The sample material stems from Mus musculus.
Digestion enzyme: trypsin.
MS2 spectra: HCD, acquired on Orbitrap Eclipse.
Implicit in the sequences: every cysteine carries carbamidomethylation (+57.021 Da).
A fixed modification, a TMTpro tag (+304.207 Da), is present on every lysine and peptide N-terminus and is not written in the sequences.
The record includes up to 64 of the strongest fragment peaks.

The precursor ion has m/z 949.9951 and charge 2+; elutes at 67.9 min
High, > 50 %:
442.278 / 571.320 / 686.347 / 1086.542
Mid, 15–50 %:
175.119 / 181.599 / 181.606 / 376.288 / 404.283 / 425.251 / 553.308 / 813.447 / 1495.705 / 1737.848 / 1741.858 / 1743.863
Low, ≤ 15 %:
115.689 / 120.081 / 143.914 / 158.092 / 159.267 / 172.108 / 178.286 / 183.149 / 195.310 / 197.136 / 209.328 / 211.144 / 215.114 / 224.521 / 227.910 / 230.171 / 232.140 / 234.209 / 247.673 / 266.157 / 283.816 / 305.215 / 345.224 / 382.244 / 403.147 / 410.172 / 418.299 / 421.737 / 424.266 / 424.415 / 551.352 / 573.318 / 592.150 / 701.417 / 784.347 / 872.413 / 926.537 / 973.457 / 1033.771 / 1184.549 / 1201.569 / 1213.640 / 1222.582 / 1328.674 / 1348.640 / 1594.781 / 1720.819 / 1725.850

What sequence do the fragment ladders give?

Taking the precursor at m/z 949.9951 with its charge of 2+, we get a neutral mass of 1897.976 Da.

y ladder, read from the C-terminal end, beginning with water plus a proton (19.018):
y1 175.119: +156.101 = R
y2 232.140: +57.021 = G
y3 345.224: +113.084 = L/I
y4 442.278: +97.054 = P
y5 571.320: +129.042 = E
y6 686.347: +115.027 = D
y? 872.413: +186.066 = perhaps W, or A + D, or E + G (order unknown)
y? 973.457: +101.044 = T
y? 1086.542: +113.085 = L/I
y? 1201.569: +115.027 = D
y? 1348.640: +147.071 = F
y? 1495.705: +147.065 = F
Spacing between the final y ion and MH+: 403.28 = V with the terminal +304.21

For the b series, read from the N-terminus and start from a proton (1.007):
b1 404.283: +403.276 = V with the terminal +304.21
b2 551.352: +147.069 = F
b4 813.447: +262.095 = perhaps D + F, or M + M (order unknown)
b5 926.537: +113.090 = L/I
b? 1213.640: +287.103 = a stretch of undetermined residues
b? 1328.674: +115.034 = D

These steps get as far as VFFDLT[186.066 Da]DEPLGR, leaving the gaps open. L = Leu or Ile.

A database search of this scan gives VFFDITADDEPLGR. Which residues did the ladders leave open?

Gap 186.066 -> AD (186.064)
Its calculated mass is 1897.975 Da, and the precursor gives 1897.976.

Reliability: 99%
Peak identities: 120.081 = Imm-F | 158.092 = y1-NH3 | 175.119 = y1 | 183.149 = PL-CO internal | 211.144 = PL internal | 215.114 = y2-NH3 | 232.140 = y2 | 305.215 = tag ion | 345.224 = y3 | 376.288 = a1 | 403.147 = TADD internal | 404.283 = b1 | 410.172 = FFD internal | 424.266 = y4-H2O | 425.251 = y4-NH3 | 442.278 = y4 | 551.352 = b2 | 553.308 = y5-H2O | 571.320 = y5 | 686.347 = y6 | 784.347 = y7-NH3 | 813.447 = b4 | 872.413 = y8 | 926.537 = b5 | 973.457 = y9 | 1086.542 = y10 | 1184.549 = y11-NH3 | 1201.569 = y11 | 1213.640 = b8 | 1328.674 = b9 | 1348.640 = y12 | 1495.705 = y13